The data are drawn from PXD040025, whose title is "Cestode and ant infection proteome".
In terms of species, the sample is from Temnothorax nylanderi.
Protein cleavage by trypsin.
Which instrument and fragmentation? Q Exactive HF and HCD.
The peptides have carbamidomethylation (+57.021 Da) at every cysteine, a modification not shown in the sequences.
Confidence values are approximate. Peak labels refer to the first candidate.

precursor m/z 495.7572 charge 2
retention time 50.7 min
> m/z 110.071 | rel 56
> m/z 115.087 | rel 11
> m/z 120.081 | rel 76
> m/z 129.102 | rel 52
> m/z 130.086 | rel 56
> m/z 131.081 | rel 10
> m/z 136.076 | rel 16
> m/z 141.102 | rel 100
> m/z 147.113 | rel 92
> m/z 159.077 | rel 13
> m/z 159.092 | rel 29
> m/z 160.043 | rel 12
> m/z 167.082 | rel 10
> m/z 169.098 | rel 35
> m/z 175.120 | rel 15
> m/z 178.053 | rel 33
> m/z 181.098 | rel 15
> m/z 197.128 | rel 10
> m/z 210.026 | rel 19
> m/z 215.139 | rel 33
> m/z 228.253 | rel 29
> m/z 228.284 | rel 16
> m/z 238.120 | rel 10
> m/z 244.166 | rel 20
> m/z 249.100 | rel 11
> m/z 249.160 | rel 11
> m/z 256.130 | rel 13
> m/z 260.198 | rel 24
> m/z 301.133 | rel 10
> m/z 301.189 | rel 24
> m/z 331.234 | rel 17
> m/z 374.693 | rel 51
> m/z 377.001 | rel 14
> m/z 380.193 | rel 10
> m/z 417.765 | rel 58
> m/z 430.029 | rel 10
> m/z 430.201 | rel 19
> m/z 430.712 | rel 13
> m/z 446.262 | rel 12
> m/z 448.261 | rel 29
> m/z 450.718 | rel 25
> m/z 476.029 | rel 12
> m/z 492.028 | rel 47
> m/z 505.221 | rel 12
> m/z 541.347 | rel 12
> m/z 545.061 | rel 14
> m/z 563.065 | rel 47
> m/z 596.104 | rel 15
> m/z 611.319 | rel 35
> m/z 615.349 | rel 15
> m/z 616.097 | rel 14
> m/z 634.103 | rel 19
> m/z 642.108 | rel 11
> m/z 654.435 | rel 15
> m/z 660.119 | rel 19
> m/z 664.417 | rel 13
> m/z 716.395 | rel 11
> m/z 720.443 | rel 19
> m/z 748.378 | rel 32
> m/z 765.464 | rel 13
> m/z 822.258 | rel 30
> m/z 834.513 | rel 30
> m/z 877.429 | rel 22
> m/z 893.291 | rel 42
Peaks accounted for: imm. H = 110.07, imm. F = 120.08, y1-H2O = 129.10, y1-NH3 = 130.09, imm. Y = 136.08, y1 = 147.11, a2 = 215.14, y2 = 244.17, y3 = 301.19, y6^2 = 374.69, b3 = 380.19, y4 = 448.26, internal-HYFG = 505.22, y5 = 611.32, y6 = 748.38, y7 = 877.43
Call: IEHYFGPK (confidence 99%)
Mods: none
Mass error: +2.8 ppm
Explained intensity: 38%
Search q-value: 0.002
Measured neutral mass: 989.500 Da
Termini: one end was not made by the enzyme
Order taken from the database: none